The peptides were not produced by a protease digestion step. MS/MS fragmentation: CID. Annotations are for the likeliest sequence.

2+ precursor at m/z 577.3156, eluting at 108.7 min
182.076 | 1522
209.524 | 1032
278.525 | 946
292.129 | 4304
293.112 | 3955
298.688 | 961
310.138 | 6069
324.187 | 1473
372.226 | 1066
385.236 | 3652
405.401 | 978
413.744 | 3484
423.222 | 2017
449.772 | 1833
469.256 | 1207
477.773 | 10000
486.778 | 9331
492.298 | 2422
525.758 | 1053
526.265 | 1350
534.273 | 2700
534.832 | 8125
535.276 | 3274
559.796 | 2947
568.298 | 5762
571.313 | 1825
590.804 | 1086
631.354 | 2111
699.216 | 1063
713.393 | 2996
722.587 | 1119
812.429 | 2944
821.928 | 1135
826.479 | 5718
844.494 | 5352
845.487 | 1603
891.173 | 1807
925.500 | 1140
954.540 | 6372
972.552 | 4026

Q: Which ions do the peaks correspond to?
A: 310.138 y2 +QY | 423.222 y3 +I | 812.429 y6 +KNF | 844.494 b7 | 972.552 b8 +Q | 486.778 b8++ | 292.129 y2-H2O | 293.112 y2-NH3 | 324.187 b3-H2O | 713.393 b6-H2O | 826.479 b7-H2O | 413.744 b7-H2O++ | 954.540 b8-H2O | 477.773 b8-H2O++

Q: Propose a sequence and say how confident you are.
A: EVIKNFIQY
Confidence in the match: 0.99
Alternative assignments: n/a

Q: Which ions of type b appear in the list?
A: b7 and b8.

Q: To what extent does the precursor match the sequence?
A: A theoretical m/z of 577.3162 puts the error at -1.1 ppm.

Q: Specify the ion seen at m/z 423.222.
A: m/z 423.222 represents y3, namely the last 3 residues (IQY), charge 1+.